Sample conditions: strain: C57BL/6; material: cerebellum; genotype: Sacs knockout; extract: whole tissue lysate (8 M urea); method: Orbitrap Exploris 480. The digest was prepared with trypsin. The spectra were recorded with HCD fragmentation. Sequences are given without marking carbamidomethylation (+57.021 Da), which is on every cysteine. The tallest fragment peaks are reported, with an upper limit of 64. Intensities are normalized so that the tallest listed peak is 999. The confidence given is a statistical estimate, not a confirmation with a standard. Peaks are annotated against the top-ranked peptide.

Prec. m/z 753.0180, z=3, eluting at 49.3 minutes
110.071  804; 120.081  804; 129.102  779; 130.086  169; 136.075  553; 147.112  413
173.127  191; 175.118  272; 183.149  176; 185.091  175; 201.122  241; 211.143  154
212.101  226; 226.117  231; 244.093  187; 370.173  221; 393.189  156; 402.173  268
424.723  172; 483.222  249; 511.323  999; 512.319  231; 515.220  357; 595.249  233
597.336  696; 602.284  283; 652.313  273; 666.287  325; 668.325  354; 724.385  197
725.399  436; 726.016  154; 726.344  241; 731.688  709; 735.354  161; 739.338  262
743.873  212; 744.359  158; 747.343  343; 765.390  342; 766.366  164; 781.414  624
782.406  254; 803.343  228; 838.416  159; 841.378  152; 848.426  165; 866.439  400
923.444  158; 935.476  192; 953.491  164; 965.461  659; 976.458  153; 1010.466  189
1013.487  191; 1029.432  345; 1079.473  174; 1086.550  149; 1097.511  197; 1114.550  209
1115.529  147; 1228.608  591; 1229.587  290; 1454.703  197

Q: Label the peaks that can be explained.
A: 175.118 is y1 +R | 393.189 is y3 +AM(ox) | 595.249 is y5 +SD | 666.287 is y6 +A | 803.343 is y7 +H | 402.173 is y7++ | 1029.432 is y9 +PE | 515.220 is y9++ | 652.313 is b6 | 765.390 is b7 +I | 866.439 is b8 +T | 1114.550 is b10 +FT | 1228.608 is b11 +N | 1454.703 is b13 +PE | 602.284 is y6-CH4SO | 739.338 is y7-CH4SO | 370.173 is y7-CH4SO++ | 483.222 is y9-CH4SO++ | 1079.473 is y10-CH4SO | 848.426 is b8-H2O | 424.723 is b8-H2O++ | 1097.511 is b10-NH3 | 747.343 is precursor-NH3+++ | 110.071 is H immonium | 120.081 is F immonium

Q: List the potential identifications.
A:
1) SRGFGFITFTNPEHASDAM(ox)R (confidence 99%)